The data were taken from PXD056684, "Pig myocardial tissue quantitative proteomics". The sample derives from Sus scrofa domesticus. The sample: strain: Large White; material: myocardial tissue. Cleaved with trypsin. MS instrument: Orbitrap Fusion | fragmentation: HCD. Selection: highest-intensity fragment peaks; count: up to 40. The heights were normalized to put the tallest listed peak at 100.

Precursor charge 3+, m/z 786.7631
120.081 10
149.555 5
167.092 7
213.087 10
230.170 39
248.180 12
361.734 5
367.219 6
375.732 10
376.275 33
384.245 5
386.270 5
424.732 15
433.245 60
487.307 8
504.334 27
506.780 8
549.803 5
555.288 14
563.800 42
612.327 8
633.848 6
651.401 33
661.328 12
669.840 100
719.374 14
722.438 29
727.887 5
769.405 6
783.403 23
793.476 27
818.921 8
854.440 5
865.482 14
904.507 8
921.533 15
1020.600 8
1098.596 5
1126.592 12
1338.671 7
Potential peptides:
1. [TMT6plex]-RLGH[Carbamidomethyl]DFNPDVQAAFQK[TMT6plex] (0.70)
2. anything else (0.30)
Neutral mass: 2357.267 Da
Explained peaks:
120.081 immonium F
213.087 int PD
230.170 tag ion
367.219 b(4)-NH3++
375.732 b(4)++
376.275 y(1)
386.270 b(1)
424.732 b(5)-NH3++
433.245 b(5)++
487.307 y(2)-NH3
504.334 y(2)
506.780 b(6)++
555.288 b(7)-NH3++
563.800 b(7)++
612.327 b(8)++
651.401 y(3)
661.328 b(9)-NH3++
669.840 b(9)++
719.374 b(10)++
722.438 y(4)
783.403 b(11)++
793.476 y(5)
818.921 b(12)++
854.440 b(13)++
865.482 b(5)
904.507 y(6)-NH3
921.533 y(6)
1020.600 y(7)
1098.596 a(7)
1126.592 b(7)
1338.671 b(9)